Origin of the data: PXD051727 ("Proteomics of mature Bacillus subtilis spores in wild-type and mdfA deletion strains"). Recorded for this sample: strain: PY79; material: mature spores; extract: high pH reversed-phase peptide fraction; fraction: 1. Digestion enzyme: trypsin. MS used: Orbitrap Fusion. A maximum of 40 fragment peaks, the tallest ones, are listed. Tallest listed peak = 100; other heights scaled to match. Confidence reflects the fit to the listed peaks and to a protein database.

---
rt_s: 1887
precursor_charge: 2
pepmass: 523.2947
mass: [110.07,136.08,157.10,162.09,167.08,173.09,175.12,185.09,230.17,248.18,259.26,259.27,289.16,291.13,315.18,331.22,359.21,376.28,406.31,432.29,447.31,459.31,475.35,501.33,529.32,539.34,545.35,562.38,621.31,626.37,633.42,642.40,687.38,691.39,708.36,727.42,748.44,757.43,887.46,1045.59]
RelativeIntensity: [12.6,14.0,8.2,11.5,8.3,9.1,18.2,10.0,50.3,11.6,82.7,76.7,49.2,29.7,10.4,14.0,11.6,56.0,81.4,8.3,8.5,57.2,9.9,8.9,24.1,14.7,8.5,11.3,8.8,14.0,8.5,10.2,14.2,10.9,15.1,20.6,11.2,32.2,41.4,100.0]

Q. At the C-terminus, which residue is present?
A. R, that is, arginine.

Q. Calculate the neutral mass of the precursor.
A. Computed: 1044.575 Da. Method: (m/z − 1.00728) × 2.

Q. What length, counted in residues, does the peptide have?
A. It has 8 residues.

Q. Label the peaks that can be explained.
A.
175.12	y1
230.17	whole tag
289.16	y3
331.22	a1
359.21	b1
501.33	a3
529.32	b3
642.40	b4
687.38	y7
757.43	b5
1045.59	parent

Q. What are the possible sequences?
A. (+229.16)-EGLIDGGR, probability 99%